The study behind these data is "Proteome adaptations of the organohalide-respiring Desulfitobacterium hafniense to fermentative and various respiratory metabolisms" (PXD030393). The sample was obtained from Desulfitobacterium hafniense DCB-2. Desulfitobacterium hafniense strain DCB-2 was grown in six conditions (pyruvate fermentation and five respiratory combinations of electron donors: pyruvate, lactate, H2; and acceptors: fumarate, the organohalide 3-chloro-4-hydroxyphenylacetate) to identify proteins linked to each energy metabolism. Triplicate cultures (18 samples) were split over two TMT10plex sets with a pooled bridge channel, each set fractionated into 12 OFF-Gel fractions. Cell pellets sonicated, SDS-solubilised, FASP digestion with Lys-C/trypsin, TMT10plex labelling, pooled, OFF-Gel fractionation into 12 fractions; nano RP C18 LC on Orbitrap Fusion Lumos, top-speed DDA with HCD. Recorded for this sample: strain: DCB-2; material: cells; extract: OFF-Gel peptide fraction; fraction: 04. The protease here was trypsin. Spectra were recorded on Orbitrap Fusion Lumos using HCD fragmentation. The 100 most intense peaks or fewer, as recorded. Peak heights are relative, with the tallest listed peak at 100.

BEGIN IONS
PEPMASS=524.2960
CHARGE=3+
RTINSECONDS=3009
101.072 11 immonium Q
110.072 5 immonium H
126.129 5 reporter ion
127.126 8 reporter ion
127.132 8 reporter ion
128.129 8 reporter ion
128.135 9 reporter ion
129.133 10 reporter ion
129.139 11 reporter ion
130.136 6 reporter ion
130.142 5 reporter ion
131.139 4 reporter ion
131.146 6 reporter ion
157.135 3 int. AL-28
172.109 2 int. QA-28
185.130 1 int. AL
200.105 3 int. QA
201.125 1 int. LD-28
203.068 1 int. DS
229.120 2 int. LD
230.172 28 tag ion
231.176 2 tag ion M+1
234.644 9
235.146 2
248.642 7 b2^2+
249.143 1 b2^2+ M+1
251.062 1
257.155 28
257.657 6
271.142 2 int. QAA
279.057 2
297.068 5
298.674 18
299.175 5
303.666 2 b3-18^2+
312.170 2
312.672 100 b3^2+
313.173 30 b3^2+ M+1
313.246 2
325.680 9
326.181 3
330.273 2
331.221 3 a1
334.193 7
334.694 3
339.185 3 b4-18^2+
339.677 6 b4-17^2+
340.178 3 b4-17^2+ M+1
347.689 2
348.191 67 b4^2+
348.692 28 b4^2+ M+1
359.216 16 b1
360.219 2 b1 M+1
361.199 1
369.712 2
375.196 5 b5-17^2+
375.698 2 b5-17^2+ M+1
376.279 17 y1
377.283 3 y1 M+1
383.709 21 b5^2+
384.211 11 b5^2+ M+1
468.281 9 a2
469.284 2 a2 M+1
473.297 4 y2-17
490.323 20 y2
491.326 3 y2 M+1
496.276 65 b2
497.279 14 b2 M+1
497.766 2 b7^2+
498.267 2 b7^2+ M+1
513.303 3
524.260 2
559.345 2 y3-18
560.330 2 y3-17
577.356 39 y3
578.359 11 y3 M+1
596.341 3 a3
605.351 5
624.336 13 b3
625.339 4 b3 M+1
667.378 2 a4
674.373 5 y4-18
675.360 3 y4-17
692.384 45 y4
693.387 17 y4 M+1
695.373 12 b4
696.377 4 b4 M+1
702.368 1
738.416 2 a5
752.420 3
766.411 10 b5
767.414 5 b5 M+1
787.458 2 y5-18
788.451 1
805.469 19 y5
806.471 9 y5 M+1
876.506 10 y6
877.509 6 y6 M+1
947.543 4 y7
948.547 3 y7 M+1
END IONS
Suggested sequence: [TMT6plex]-EHQAALDSNK[TMT6plex]
Assignment confidence: very strong
Mods: a TMT 6/10/11-plex tag on the N-terminus and a TMT 6/10/11-plex tag on K10 | Formula: C61[13C]8H113N17[15N]2O22 | Error: +9.2 ppm | Protein match: Peptidase M23 (Dhaf_4740, B8FYY3) | Location: 203-212 | Species: Desulfitobacterium hafniense | Precursor neutral mass: 1569.866 Da